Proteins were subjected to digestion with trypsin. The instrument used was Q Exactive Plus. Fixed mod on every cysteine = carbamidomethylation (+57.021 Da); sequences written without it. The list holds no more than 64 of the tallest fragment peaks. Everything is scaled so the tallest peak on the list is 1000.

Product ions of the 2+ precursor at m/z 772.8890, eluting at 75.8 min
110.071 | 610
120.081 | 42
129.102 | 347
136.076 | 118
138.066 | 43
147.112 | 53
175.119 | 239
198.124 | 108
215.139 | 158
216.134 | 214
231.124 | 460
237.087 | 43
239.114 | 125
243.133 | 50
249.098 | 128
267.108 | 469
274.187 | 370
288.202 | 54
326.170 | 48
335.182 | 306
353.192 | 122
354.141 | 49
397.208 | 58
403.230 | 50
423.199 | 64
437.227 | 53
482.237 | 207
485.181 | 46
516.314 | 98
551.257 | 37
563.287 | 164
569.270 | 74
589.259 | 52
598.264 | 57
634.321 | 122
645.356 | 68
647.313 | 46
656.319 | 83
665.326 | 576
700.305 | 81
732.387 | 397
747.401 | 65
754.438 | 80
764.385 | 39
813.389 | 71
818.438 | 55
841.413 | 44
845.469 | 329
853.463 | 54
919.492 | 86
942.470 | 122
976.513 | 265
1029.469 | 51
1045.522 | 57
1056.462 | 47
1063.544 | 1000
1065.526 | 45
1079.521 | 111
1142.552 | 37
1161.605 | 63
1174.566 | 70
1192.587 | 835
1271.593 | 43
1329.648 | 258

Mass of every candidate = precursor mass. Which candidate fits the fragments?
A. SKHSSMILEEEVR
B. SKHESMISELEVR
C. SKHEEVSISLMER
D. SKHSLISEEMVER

B. Matching b and y ions: 10 for A, 21 for B, 8 for C and 8 for D.

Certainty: 99%
Peak assignments: 175.119 is y1 | 274.187 is y2 | 403.230 is y3 | 516.314 is y4 | 645.356 is y5 | 732.387 is y6 | 845.469 is y7 | 976.513 is y8 | 1063.544 is y9 | 1192.587 is y10 | 1329.648 is y11 | 665.326 is y11²⁺ | 216.134 is b2 | 353.192 is b3 | 482.237 is b4 | 569.270 is b5 | 700.305 is b6 | 813.389 is b7 | 1029.469 is b9 | 1142.552 is b10 | 1271.593 is b11 | 1174.566 is y10-H2O | 656.319 is y11-H2O²⁺ | 198.124 is b2-H2O | 335.182 is b3-H2O | 551.257 is b5-H2O | 215.139 is EL-CO internal | 239.114 is HE-CO internal | 243.133 is EL internal | 249.098 is HE-H2O internal | 267.108 is HE internal | 354.141 is HES internal | 485.181 is HESM internal | 110.071 is immonium H